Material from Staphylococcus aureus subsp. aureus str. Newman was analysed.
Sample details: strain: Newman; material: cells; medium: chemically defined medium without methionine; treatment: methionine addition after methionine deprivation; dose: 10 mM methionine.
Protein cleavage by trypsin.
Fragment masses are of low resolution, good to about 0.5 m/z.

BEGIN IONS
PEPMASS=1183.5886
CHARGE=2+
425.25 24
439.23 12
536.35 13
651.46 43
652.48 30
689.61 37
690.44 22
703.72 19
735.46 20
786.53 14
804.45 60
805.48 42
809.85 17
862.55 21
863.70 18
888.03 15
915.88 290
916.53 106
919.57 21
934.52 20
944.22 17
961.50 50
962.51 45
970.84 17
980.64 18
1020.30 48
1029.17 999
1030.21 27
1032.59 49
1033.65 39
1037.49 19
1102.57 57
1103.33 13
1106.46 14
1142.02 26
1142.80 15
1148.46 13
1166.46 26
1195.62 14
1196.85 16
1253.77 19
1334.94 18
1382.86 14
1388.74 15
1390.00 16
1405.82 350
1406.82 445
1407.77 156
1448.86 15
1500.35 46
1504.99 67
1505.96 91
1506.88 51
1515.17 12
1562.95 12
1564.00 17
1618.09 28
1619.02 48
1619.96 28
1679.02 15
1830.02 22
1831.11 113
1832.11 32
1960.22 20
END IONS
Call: YFPEPDIVPLYIDDAWKER
Confidence in the match: 99%
Mods: none | Chemical formula: C113H160N24O32 | Theoretical neutral mass: 2365.1630 Da | Matched intensity: 26% | Backbone bonds with an ion: 8 of 18 | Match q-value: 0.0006 | Stretches of unproven order: Y1-E4, P5-D6, P9-Y11, A15-R19
Interpreted peaks:
- 689.61: y5
- 804.45: y6
- 862.55: b7
- 915.88: y15++
- 919.57: y7
- 961.50: b8
- 1032.59: y8
- 1033.65: y8 13C
- 1405.82: y11
- 1504.99: y12
- 1618.09: y13
- 1830.02: y15